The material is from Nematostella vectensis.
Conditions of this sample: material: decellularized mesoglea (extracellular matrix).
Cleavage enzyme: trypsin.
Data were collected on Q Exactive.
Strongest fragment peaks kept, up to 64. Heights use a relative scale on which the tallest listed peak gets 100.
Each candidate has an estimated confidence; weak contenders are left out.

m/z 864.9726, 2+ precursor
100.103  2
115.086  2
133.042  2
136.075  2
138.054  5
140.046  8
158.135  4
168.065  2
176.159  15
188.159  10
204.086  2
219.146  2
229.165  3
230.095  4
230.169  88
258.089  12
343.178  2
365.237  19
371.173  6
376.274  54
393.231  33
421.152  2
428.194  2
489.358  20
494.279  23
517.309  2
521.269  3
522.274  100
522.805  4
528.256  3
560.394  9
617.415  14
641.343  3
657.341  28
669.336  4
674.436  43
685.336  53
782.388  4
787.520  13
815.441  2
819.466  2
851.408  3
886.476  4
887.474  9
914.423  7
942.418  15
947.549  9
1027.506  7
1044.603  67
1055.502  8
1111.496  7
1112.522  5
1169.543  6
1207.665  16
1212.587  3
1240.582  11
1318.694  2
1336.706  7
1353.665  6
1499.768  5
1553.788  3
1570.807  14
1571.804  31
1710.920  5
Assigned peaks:
376.274	y1+
489.358	y2+
560.394	y3+
617.415	y4+
674.436	y5+
787.520	y6+
947.549	y7+
1044.603	y8+
522.805	y8++
1207.665	y9+
1336.706	y10+
393.231	b1+
522.274	b2+
685.336	b3+
782.388	b4+
942.418	b5+
1055.502	b6+
1112.522	b7+
1169.543	b8+
1240.582	b9+
1353.665	b10+
1318.694	y10-H2O+
365.237	a1+
494.279	a2+
657.341	a3+
914.423	a5+
1027.506	a6+
1212.587	a9+
230.095	int PC(cam)-CO
258.089	int PC(cam)
371.173	int PC(cam)I
421.152	int YPC(cam)
428.194	int PC(cam)IG
133.042	imm C(cam)
136.075	imm Y
230.169	intact tag
Proposed sequence: (tmt)-YEYPC(cam)IGGAIK(tmt)
Assignment confidence: almost certain
Modifications: a TMT 6/10/11-plex tag on the N-terminus, carbamidomethylation on C5 and a TMT 6/10/11-plex tag on K11
Chemical formula: C74[13C]8H127N15[15N]2O21S
Precursor mass error: -0.9 ppm
Intensity explained: 82%
Protein match: Actin-interacting protein 1 (NEMVEDRAFT_v1g164461, A7RZB4)
Protein positions: 96-106
Protein's organism: Nematostella vectensis
Neutral mass: 1727.931 Da